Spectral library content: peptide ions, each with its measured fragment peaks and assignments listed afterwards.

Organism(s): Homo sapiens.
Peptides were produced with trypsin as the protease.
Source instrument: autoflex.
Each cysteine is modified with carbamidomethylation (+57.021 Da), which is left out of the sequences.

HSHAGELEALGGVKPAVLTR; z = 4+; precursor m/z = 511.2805
226.108 | 43
259.140 | 29 = y2-NH3
268.170 | 54
276.168 | 54 = y2
285.194 | 40
295.183 | 32
296.134 | 106 = int SHA
299.173 | 32
310.132 | 71 = b6 2+
310.629 | 32
314.134 | 47
314.165 | 30
318.115 | 32
352.673 | 32
362.149 | 87
372.223 | 51 = y3-NH3
381.250 | 49 = int PAVL
389.246 | 76 = y3
392.750 | 60 = y7 2+
427.716 | 38
434.200 | 32
443.706 | 40
457.716 | 36 = b9-H2O 2+
466.708 | 38 = b9 2+
482.204 | 55
488.313 | 117 = y4
490.213 | 36 = b5
499.305 | 133 = y10 2+
523.255 | 31 = b10 2+
538.273 | 55
551.845 | 32
555.853 | 38 = y11 2+
556.349 | 64
559.351 | 176 = y5
567.284 | 48
572.270 | 37
572.349 | 30
580.280 | 40 = b12 2+
582.366 | 57 = y12-H2O 2+
591.256 | 55
591.369 | 74 = y12 2+
592.274 | 35
601.244 | 57 = b6-H2O
607.304 | 32
619.256 | 310 = b6
621.806 | 33
647.387 | 57 = y13-NH3 2+
656.405 | 999 = y6
686.335 | 36
687.352 | 32
714.330 | 39 = b7-H2O
722.450 | 33
732.337 | 42 = b7
784.500 | 311 = y7
786.492 | 33
833.376 | 47
861.391 | 58 = b8
863.394 | 29
883.560 | 31 = y8
896.390 | 29
933.417 | 70
941.601 | 32
997.610 | 120 = y10
1110.705 | 44 = y11
Estimated confidence: confident, 99%

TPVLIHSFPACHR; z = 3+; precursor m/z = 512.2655
287.094 | 44
290.117 | 61
295.153 | 45 = y2-NH3
310.211 | 90 = int PVL
320.651 | 88 = y5 2+
336.147 | 51
344.172 | 65
358.110 | 45
364.226 | 45
388.730 | 60
397.724 | 57
411.256 | 47 = b4
416.260 | 46
429.869 | 73
435.302 | 41
437.702 | 45 = y7 2+
443.191 | 54
448.752 | 72
463.303 | 121 = int VLIH
471.248 | 55
472.582 | 74
476.169 | 43
478.921 | 90
479.252 | 108
492.256 | 70
497.223 | 116 = y8-H2O 2+
506.230 | 141 = y8 2+
521.755 | 51
532.363 | 55
543.243 | 231 = y4
545.320 | 42
554.264 | 43 = y9-NH3 2+
562.791 | 49
563.275 | 82
570.326 | 64
610.750 | 50
611.311 | 47
619.317 | 199 = y10 2+
619.391 | 49
620.385 | 62
623.268 | 66 = y5-NH3
629.371 | 80
634.260 | 57
637.199 | 41
640.295 | 999 = y5
646.279 | 41
660.333 | 100 = y11-NH3 2+
668.853 | 45 = y11 2+
669.354 | 178
670.841 | 47
674.827 | 46
697.302 | 54
697.406 | 45
708.302 | 50
710.312 | 68
717.371 | 212 = y12 2+
717.882 | 73
787.354 | 86 = y6
787.381 | 44
827.359 | 69
874.399 | 360 = y7
1011.456 | 90 = y8
1014.462 | 49
1124.556 | 42 = y9
Estimated confidence: confident, 99%

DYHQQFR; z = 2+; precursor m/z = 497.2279
228.114 | 34
233.090 | 49
238.132 | 33
240.110 | 30
244.166 | 31
251.100 | 77 = a2
266.120 | 40 = int HQ
276.118 | 35
301.122 | 49
301.138 | 40
305.155 | 49 = y2-NH3
322.181 | 56 = y2
337.145 | 54
340.665 | 104
356.672 | 36
358.183 | 278 = y5 2+
359.146 | 33
370.203 | 31
416.154 | 125 = b3
417.152 | 36
422.193 | 31
431.709 | 30
432.236 | 42
433.192 | 33
436.693 | 33
439.711 | 37 = y6 2+
444.707 | 30
447.740 | 39
450.242 | 385 = y3
458.196 | 49
479.179 | 30
479.708 | 30
484.738 | 39
488.709 | 36 = precursor-NH3 2+
491.500 | 42
532.279 | 37
541.247 | 33 = int HQQF
544.263 | 35
560.293 | 135 = y4-H2O
561.237 | 49
561.272 | 87 = y4-NH3
561.796 | 41
578.300 | 999 = y4
613.298 | 30
656.248 | 31
671.361 | 45
672.264 | 36 = b5
680.332 | 42
701.303 | 31
701.320 | 35
715.358 | 511 = y5
717.384 | 57
719.301 | 51
725.370 | 30
734.327 | 36
738.365 | 52
746.379 | 31
751.358 | 36
753.398 | 30
768.423 | 249
769.405 | 35
791.347 | 46
881.414 | 48
882.402 | 31
Estimated confidence: confident, 99%